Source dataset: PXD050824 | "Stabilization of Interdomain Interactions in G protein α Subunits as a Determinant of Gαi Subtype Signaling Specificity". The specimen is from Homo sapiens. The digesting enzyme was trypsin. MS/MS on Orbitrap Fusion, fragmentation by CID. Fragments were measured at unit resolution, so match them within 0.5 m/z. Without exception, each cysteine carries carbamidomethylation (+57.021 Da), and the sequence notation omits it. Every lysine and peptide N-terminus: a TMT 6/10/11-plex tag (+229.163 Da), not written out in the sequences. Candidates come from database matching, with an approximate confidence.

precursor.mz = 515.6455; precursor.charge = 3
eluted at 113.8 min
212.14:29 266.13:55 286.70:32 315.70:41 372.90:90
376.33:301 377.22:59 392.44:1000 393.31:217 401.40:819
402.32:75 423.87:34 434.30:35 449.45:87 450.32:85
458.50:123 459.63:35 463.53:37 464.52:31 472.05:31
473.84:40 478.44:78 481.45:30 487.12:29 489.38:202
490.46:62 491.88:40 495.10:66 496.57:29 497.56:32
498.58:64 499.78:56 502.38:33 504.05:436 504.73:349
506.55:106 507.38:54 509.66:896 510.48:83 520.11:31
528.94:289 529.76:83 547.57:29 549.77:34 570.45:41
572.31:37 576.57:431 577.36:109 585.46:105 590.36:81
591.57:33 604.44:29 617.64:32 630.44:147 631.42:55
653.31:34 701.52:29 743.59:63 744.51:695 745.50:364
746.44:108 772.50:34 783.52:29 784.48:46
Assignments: y1 376.33, y2 489.38, y3 590.36, y5 2+ 401.40, y6 2+ 458.50, b2 434.30, b4 630.44, b5 744.51, b5 2+ 372.90, b8 2+ 528.94, b9 2+ 585.46, y6-H2O 2+ 449.45, b9-H2O 2+ 576.57, precursor-H2O 3+ 509.66, y1 M+1 377.22, y2 M+1 490.46, b4 M+1 631.42, b5 M+1 745.50
Ranked matches:
  GFPVNPNTLK: firm
PTMs: only the fixed ones | Monoisotopic mass: 1543.9128 Da | Share of listed intensity explained: 55% | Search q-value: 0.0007 | Source protein: Pleckstrin homology-like domain family B member 2 (PHLDB2, Q86SQ0) | Position in protein: 819-828 | Protein's organism: Homo sapiens | Stretches of unproven order: G1-F2, P3-V4, P6-N7